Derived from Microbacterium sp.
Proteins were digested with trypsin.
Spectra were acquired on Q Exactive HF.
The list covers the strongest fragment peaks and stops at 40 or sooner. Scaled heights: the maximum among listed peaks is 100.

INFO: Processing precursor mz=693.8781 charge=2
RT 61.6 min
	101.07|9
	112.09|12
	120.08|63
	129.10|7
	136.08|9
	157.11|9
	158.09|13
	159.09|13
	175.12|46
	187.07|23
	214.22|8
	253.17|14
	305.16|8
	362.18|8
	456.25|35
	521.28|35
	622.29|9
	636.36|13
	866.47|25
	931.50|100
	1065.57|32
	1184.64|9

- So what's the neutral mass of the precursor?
  M = (m/z − 1.00728) × 2 = 1385.742 Da.

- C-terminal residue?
  Residue: arginine (R).

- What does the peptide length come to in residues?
  A total of 13 residues.

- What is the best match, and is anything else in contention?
  DALRPALEAAGFR
Confidence in the match: confident, 99%
Not ruled out: -

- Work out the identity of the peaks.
  m/z 175.12: y1
m/z 521.28: y5
m/z 931.50: y9
m/z 636.36: y12^2
m/z 187.07: b2
m/z 456.25: b4
m/z 866.47: b8
m/z 1065.57: b11
m/z 157.11: y1-H2O
m/z 158.09: y1-NH3
m/z 305.16: y2-NH3
m/z 362.18: y3-NH3
m/z 112.09: imm. R-NH3
m/z 120.08: imm. F